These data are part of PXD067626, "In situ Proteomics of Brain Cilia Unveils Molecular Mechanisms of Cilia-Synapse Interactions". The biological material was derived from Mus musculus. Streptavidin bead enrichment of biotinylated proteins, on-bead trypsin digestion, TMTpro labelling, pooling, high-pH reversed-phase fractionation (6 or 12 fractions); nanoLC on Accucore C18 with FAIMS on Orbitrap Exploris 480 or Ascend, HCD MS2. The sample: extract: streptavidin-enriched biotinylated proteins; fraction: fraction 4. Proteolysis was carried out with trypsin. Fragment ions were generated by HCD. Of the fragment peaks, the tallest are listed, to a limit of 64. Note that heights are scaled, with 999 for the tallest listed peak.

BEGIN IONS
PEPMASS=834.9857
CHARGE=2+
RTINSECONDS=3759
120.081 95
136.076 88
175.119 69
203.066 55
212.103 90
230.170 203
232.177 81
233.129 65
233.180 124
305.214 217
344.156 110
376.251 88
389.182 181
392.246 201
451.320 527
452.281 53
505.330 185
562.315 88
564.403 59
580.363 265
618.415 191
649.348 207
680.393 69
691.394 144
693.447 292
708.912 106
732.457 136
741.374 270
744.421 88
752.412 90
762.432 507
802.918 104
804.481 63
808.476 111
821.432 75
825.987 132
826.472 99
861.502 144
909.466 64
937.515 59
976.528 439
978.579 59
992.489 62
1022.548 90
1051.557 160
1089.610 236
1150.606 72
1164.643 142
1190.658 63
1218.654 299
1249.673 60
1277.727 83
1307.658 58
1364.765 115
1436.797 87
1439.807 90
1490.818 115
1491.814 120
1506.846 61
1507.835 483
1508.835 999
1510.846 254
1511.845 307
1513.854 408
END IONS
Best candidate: [TMTpro]-SLLNEDLEK[TMTpro] [99%]
PTMs: a TMTpro tag on the N-terminus and a TMTpro tag on K9
Calculated monoisotopic mass: 1667.9591 Da
Backbone bonds with an ion: 8 of 8
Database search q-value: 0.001
Source protein: Protein kinase C and casein kinase substrate in neurons protein 1 (Pacsin1, Q61644)
Organism: Mus musculus
Measured neutral mass: 1667.957 Da
Peptide ends: one end was not made by the enzyme
Order not shown by the fragments: none
Fragment annotation: intact tag = 305.214, b1 = 392.246, y1 = 451.320, b2 = 505.330, y2 = 580.363, b3 = 618.415, y3 = 693.447, b4 = 732.457, y4 = 808.476, parent-H2O(2+) = 825.987, parent-NH3(2+) = 826.472, b5 = 861.502, y5 = 937.515, b6 = 976.528, y6 = 1051.557, b7 = 1089.610, y7 = 1164.643, a8 = 1190.658, b8 = 1218.654, y8 = 1277.727